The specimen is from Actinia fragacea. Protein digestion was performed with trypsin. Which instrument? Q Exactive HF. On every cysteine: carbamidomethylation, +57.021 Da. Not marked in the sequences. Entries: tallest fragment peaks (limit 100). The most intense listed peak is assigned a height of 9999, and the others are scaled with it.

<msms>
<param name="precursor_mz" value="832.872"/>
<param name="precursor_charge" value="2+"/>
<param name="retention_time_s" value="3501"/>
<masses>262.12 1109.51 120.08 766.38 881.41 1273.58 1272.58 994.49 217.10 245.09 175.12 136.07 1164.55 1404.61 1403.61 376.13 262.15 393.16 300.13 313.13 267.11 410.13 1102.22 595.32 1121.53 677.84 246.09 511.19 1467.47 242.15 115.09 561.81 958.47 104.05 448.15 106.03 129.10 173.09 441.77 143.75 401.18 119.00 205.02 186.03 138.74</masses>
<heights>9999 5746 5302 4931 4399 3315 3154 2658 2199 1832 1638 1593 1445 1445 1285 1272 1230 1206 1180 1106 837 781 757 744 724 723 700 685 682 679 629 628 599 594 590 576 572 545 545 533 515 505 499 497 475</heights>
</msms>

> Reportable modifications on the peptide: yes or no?
None.

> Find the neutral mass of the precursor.
Applying (m/z − 1.00728) × 2 yields 1663.729 Da.

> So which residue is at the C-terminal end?
Arginine, R.

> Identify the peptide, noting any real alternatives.
1. FNMYDLDGNGYISR (prob. 0.99)

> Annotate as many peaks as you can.
262.12: b2 | 1109.51: y10 | 120.08: imm. F | 766.38: y7 | 881.41: y8 | 1273.58: y11 iso1 | 1272.58: y11 | 994.49: y9 | 245.09: b2-17 | 175.12: y1 | 136.07: imm. Y | 376.13: b3-17 | 262.15: y2 | 393.16: b3 | 410.13: internal MYD | 595.32: y5 | 246.09: internal NM | 104.05: imm. M

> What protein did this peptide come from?
Neurocalcin homolog isoform X1 (LOC116305731, A0A6P8IWQ5, Actinia tenebrosa), residues 105 to 118.

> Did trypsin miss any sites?
No site was missed.

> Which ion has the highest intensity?
m/z 262.12: b2, the first 2 residues (FN), charge 1+.